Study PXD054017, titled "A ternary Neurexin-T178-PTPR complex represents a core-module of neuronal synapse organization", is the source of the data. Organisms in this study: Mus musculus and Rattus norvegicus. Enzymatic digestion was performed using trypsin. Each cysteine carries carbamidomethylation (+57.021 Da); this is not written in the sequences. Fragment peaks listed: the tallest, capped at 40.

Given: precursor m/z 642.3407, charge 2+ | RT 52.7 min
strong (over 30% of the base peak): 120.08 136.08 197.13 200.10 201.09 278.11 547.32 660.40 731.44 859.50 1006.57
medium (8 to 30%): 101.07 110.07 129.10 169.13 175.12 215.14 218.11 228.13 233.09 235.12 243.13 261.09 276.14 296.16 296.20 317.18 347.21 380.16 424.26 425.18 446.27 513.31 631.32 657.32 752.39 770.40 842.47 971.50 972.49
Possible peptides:
- YNFQALTVTAR, 0.99
Mods: none
Molecular formula: C58H90N16O17
Theoretical neutral mass: 1282.6670 Da
Explained intensity: 66%
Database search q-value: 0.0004
Source protein: Contactin associated protein 2 (Cntnap2, A0A8I6GH02)
Position in protein: 1017-1027
Peak labels: 101.07 Imm-Q, 120.08 Imm-F, 136.08 Imm-Y, 175.12 y(1), 197.13 internal LT-H2O, 200.10 internal QA, 215.14 internal LT, 261.09 b(2)-NH3, 276.14 internal FQ, 278.11 b(2), 425.18 b(3), 446.27 y(4), 547.32 y(5), 660.40 y(6), 731.44 y(7), 842.47 y(8)-NH3, 859.50 y(8), 1006.57 y(9)